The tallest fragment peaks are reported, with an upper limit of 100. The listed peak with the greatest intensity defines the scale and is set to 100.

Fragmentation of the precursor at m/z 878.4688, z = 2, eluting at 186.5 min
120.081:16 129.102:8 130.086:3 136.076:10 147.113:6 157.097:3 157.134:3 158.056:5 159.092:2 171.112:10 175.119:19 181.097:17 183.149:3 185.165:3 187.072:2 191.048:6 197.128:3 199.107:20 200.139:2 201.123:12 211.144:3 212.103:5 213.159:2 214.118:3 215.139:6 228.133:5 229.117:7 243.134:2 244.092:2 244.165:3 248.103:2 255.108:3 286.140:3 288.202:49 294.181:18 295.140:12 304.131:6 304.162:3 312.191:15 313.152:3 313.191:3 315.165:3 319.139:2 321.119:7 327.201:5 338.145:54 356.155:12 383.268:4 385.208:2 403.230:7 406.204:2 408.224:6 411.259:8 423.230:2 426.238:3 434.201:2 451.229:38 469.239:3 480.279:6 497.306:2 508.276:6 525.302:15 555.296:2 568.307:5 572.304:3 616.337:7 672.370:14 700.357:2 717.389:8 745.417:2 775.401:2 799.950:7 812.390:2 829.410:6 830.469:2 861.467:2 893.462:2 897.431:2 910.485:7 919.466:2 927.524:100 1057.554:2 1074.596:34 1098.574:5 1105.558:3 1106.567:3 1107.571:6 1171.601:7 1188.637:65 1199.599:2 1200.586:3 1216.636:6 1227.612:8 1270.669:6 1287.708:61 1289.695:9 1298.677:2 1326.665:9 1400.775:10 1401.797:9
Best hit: (carb)-NPTIVNFPITNVDLR, secure
Theoretical neutral mass: 1754.9315 Da | Share of listed intensity explained: 75% | From protein: Ubiquitin carboxyl-terminal hydrolase 39 (USP39, Q53GS9) | Taxon: Homo sapiens | Measured neutral mass: 1754.923 Da
Interpreted peaks: {"175.119": "y(1) +R", "288.202": "y(2) +L", "403.230": "y(3) +D", "616.337": "y(5) +NV", "717.389": "y(6) +T", "830.469": "y(7) +I", "927.524": "y(8) +P", "1074.596": "y(9) +F", "1188.637": "y(10) +N", "1287.708": "y(11) +V", "1400.775": "y(12) +I", "799.950": "y(14)^2+ +PT", "158.056": "b(1) +(carb)-N", "255.108": "b(2) +P", "356.155": "b(3) +T", "469.239": "b(4) +I", "568.307": "b(5) +V", "829.410": "b(7) +NF", "700.357": "y(6)-NH3", "1057.554": "y(9)-NH3", "1171.601": "y(10)-NH3", "1270.669": "y(11)-NH3", "338.145": "b(3)-H2O", "451.229": "b(4)-H2O", "812.390": "b(7)-NH3", "171.112": "internal PT-CO", "181.097": "internal PT-H2O", "183.149": "internal PI-CO", "185.165": "internal IV-CO", "197.128": "internal TI-H2O", "199.107": "internal PT", "201.123": "internal DL-CO", "211.144": "internal PI", "213.159": "internal IV", "214.118": "internal VN", "215.139": "internal TI", "229.117": "internal DL", "294.181": "internal PTI-H2O", "312.191": "internal PTI", "315.165": "internal TNV", "327.201": "internal IVN", "411.259": "internal PTIV", "525.302": "internal PTIVN", "672.370": "internal PTIVNF", "120.081": "imm. F"}

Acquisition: organism=Homo sapiens. Sample conditions: run type: fraction series; strain: HEK293; material: cells; dose: 250 µg peptide; fraction: 01. Protein digestion was performed with trypsin. The spectra were recorded with HCD fragmentation.